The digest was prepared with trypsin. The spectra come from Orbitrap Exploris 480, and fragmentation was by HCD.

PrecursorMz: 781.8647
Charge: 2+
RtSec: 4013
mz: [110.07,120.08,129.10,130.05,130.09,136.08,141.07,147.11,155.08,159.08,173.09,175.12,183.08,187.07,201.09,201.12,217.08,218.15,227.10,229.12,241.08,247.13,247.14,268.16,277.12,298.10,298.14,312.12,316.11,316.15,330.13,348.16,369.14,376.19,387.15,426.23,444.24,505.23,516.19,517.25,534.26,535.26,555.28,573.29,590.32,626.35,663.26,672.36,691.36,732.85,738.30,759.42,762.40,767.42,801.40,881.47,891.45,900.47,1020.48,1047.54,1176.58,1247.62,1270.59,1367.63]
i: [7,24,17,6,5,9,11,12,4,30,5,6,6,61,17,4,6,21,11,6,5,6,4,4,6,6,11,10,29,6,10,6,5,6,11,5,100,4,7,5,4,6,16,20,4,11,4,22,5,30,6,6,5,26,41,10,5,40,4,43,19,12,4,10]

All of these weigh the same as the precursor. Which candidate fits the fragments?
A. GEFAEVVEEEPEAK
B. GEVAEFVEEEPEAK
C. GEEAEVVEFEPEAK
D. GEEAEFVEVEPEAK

D: GEEAEFVEVEPEAK. b and y ions matched in the spectrum: 5 for A, 5 for B, 11 for C and 15 for D.

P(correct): 0.99
Fragment ions: 147.11 [y1] | 218.15 [y2] | 444.24 [y4] | 573.29 [y5] | 672.36 [y6] | 801.40 [y7] | 900.47 [y8] | 1047.54 [y9] | 1176.58 [y10] | 1247.62 [y11] | 187.07 [b2] | 316.11 [b3] | 387.15 [b4] | 516.19 [b5] | 663.26 [b6] | 129.10 [y1-H2O] | 130.09 [y1-NH3] | 201.12 [y2-NH3] | 426.23 [y4-H2O] | 555.28 [y5-H2O] | 298.10 [b3-H2O] | 369.14 [b4-H2O] | 159.08 [a2] | 173.09 [internal-EA-CO] | 183.08 [internal-EA-H2O] | 201.09 [internal-EA] | 227.10 [internal-EP] | 229.12 [internal-VE] | 247.14 [internal-FV] | 277.12 [internal-EF] | 298.14 [internal-PEA] | 312.12 [internal-EEA-H2O] | 330.13 [internal-EEA] | 348.16 [internal-AEF] | 376.19 [internal-EFV] | 505.23 [internal-EFVE] | 120.08 [immonium F]